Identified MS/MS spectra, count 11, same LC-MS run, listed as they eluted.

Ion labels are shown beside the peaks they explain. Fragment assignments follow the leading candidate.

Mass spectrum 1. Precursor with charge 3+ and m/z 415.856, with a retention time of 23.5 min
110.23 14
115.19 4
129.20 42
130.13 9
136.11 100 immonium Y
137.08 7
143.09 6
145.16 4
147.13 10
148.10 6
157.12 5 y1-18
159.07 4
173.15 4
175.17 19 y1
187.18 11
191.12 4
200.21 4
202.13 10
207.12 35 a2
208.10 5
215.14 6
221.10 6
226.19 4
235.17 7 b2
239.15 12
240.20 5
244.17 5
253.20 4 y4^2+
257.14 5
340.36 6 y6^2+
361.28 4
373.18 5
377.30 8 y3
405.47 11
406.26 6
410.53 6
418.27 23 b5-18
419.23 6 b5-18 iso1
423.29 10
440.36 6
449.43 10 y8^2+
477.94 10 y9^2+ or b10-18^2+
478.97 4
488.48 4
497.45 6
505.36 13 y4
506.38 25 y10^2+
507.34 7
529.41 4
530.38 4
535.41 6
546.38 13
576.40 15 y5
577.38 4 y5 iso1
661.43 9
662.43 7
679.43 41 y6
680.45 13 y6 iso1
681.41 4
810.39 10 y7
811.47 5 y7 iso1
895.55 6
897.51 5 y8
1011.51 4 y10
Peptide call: AYGGSMCAKCVR
ID confidence: fairly high, 90%
Other possibilities: nothing close

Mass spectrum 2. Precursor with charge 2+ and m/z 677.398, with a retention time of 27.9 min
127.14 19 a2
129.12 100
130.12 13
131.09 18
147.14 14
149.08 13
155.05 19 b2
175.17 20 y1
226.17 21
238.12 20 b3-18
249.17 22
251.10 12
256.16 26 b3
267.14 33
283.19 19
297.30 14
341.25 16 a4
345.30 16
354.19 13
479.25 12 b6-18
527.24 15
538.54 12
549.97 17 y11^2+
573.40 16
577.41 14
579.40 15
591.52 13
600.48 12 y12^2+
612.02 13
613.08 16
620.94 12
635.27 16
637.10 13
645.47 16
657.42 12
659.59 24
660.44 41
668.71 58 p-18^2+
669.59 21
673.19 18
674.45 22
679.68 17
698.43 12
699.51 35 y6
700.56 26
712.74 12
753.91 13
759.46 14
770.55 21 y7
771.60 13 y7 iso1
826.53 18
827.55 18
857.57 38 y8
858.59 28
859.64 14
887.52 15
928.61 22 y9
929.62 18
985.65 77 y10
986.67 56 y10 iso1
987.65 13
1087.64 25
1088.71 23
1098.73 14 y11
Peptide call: GPTLGASAPVTVKR
ID confidence: high, 99%
Other possibilities: nothing close
Mods: none

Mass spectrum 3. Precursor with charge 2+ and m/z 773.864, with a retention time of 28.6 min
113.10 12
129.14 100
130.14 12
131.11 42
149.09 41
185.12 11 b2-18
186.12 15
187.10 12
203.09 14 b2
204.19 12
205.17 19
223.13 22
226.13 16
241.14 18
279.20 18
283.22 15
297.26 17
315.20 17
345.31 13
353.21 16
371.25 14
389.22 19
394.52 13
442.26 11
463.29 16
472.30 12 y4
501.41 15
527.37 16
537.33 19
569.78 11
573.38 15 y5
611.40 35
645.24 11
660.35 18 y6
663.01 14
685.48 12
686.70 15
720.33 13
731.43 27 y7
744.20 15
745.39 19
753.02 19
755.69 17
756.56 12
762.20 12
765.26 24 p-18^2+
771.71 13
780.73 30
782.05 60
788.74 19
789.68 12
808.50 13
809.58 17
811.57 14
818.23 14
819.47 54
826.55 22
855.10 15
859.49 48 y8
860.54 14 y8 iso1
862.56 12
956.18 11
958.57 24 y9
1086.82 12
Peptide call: TTEEQVQASTPCPR
ID confidence: fairly high, 90%
Other possibilities: nothing close

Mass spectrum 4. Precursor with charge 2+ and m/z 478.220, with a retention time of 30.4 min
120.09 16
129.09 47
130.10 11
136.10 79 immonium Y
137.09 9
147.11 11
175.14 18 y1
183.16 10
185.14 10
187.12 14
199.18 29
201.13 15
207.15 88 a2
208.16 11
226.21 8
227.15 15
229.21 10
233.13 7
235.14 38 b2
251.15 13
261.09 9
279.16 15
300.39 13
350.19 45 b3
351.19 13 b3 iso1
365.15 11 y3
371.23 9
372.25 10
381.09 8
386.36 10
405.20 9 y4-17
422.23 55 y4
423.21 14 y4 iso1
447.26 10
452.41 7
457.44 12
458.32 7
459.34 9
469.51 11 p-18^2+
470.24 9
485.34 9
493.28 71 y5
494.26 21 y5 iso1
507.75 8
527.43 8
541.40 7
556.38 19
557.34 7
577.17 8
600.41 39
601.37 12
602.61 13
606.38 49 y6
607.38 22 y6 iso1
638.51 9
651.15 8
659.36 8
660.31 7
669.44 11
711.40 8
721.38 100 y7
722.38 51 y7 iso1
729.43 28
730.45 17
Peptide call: AYDLAGSCR
ID confidence: fairly high, 90%
Other possibilities: nothing close

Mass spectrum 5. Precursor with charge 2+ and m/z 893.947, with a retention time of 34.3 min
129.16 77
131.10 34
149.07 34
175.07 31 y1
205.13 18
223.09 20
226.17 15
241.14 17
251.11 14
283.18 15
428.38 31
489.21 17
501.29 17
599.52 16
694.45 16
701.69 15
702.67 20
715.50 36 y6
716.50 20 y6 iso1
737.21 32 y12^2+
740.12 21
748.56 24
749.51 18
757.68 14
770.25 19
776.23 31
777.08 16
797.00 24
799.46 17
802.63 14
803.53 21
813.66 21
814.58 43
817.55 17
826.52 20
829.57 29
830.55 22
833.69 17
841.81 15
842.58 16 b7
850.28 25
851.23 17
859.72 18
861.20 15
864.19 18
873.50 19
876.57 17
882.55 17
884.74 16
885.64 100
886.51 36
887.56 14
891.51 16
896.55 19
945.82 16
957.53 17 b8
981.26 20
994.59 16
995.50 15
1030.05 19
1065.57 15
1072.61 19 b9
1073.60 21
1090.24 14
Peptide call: ANEKWGRDDIENIAR
ID confidence: fairly high, 90%
Other possibilities: nothing close
Mods: none

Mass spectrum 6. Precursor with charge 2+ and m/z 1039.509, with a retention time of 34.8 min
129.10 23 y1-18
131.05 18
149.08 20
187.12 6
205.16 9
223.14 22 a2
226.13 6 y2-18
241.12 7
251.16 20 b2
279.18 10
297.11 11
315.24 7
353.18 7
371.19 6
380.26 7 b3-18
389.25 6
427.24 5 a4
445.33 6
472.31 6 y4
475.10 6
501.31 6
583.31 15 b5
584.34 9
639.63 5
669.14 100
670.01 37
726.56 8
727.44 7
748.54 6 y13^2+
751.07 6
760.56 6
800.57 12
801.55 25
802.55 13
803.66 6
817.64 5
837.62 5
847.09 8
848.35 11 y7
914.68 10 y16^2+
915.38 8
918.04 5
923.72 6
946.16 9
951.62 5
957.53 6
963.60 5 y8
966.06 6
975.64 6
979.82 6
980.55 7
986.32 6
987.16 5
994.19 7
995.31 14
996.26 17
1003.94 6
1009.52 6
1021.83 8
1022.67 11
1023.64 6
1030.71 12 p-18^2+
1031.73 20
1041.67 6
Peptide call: HLFGQPNSAYDFKTNNPK
ID confidence: fairly high, 90%
Other possibilities: nothing close
Mods: none

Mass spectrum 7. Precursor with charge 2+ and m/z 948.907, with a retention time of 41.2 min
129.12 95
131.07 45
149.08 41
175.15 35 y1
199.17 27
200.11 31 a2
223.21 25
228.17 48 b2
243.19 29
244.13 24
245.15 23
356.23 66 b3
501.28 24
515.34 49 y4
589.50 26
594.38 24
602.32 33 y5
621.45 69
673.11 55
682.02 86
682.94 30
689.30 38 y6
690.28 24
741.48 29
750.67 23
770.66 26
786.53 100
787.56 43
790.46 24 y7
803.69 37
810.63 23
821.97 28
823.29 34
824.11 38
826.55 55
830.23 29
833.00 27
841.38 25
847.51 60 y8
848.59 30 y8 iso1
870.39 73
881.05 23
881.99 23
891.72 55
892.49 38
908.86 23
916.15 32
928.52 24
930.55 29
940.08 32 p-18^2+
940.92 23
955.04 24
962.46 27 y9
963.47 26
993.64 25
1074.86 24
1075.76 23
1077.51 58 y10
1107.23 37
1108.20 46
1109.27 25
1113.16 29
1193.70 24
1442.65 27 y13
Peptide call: LNQVCFDDDGTSSPQDR
ID confidence: fairly high, 90%
Other possibilities: nothing close

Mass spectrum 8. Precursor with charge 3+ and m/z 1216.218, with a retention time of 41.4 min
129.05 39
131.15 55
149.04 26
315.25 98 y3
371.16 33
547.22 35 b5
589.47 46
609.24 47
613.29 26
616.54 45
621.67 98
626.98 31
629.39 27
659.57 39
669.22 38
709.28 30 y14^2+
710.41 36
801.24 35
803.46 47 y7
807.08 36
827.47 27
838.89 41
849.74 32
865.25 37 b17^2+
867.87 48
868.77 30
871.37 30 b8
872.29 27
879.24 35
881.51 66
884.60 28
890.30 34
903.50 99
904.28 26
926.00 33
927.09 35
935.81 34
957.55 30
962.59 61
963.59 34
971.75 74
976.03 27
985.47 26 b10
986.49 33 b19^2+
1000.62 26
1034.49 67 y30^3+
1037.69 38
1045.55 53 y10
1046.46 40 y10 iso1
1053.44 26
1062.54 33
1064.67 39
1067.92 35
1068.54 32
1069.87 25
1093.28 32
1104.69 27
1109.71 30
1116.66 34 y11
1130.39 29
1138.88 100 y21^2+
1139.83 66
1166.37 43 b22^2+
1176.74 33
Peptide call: DSENTPVKGGTVADLDEQDEETVTAGGKEDEDPAK
ID confidence: fairly high, 90%
Other possibilities: nothing close
Mods: none

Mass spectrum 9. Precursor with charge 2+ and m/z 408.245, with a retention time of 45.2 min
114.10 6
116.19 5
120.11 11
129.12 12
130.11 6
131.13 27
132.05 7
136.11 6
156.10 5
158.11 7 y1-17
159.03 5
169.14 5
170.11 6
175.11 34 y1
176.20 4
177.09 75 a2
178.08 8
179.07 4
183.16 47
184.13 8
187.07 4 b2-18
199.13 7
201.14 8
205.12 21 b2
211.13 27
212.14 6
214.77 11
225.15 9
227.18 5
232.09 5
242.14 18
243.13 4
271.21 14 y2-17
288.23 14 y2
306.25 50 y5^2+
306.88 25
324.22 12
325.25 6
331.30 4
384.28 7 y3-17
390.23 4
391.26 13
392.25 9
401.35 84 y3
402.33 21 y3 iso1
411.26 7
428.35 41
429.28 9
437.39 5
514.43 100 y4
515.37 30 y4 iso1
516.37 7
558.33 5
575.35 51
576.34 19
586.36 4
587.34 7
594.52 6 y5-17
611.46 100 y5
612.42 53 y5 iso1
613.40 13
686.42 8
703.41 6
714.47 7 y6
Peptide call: TCPLLLR
ID confidence: fairly high, 90%
Other possibilities: nothing close

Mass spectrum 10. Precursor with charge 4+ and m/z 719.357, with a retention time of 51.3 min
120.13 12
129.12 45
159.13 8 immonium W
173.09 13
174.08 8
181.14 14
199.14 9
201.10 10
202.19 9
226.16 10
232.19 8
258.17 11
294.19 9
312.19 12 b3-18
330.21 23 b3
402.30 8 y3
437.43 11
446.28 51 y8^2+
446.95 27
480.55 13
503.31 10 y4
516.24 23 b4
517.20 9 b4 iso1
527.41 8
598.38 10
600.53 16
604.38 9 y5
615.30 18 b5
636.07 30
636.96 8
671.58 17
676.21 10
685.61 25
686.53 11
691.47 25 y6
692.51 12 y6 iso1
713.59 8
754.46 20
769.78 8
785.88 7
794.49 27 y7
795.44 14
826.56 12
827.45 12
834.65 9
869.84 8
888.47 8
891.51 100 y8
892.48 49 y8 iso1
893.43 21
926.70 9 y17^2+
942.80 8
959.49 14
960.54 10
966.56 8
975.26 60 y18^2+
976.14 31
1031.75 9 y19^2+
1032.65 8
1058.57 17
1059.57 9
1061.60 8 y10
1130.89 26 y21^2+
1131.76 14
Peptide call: NSQWVPTLPNSSHHLDAVPCSTTINR
ID confidence: fairly high, 90%
Other possibilities: nothing close

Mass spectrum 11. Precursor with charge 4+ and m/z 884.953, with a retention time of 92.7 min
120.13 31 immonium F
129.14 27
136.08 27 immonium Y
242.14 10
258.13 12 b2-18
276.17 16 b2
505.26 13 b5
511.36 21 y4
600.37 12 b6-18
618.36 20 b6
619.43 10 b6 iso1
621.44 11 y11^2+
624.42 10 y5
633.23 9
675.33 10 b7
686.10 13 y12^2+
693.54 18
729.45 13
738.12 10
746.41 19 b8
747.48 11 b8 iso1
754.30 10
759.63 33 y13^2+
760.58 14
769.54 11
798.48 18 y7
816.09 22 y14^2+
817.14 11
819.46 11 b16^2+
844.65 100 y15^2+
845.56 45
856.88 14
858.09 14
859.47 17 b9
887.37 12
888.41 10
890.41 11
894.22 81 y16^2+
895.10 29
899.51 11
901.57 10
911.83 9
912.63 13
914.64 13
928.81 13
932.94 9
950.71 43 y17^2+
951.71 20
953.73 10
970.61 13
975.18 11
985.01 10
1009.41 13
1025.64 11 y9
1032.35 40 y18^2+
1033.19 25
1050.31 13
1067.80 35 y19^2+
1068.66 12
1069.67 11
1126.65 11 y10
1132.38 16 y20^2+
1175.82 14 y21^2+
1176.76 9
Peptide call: FQSAAIGALQEASEAYLVGLFEDTNLCAIHAKR
ID confidence: fairly high, 90%
Other possibilities: nothing close

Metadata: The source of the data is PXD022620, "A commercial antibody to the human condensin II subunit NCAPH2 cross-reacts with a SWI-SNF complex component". Sample origin: Homo sapiens. Digestion of the proteins employed trypsin. Peptide fragmentation: HCD. Fragments were measured at unit resolution, so match them within 0.5 m/z.